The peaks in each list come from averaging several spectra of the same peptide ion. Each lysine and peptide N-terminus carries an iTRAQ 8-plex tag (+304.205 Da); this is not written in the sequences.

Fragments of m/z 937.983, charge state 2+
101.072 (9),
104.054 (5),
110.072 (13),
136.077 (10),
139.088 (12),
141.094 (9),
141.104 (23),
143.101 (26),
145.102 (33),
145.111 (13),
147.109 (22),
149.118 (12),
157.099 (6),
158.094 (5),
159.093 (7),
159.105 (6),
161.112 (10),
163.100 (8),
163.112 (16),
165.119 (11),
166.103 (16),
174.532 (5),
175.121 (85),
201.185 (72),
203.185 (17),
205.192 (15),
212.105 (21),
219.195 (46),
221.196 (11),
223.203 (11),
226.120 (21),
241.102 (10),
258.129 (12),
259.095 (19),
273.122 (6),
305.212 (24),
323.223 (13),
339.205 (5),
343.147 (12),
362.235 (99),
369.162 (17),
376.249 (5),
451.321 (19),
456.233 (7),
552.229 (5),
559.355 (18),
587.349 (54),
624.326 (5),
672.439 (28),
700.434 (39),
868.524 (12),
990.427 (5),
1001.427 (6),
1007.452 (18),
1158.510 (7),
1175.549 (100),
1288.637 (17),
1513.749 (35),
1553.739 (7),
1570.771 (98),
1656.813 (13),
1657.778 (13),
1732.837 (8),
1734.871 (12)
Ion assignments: 175.121 y1; 552.229 y4; 1007.452 y8; 1175.549 y10; 1288.637 y11; 1513.749 y13; 362.235 b1; 587.349 b3; 700.434 b4; 868.524 b6; 158.094 y1-NH3; 273.122 y2-NH3; 990.427 y8-NH3; 1158.510 y10-NH3; 559.355 a3; 672.439 a4; 339.205 int PQL; 343.147 int PNM; 456.233 int PNML; 624.326 int PAPNML; 101.072 imm(Q); 104.054 imm(M); 305.212 intact tag
Peptide: GPQLPAPNMLMMDR
Confidence: 0.90
Modified residues: only the fixed ones | Bond coverage: 6 of 13 | Source protein: 3-hydroxydecanoyl-[acyl-carrier-protein] dehydratase (fabA, P0A6Q3) | Location: 26-39 | Organism: Escherichia coli | Order taken from the database: P2-Q3, P5-A6, P7-L10, M11-D13

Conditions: Species sampled: Escherichia coli. Fragmented using HCD.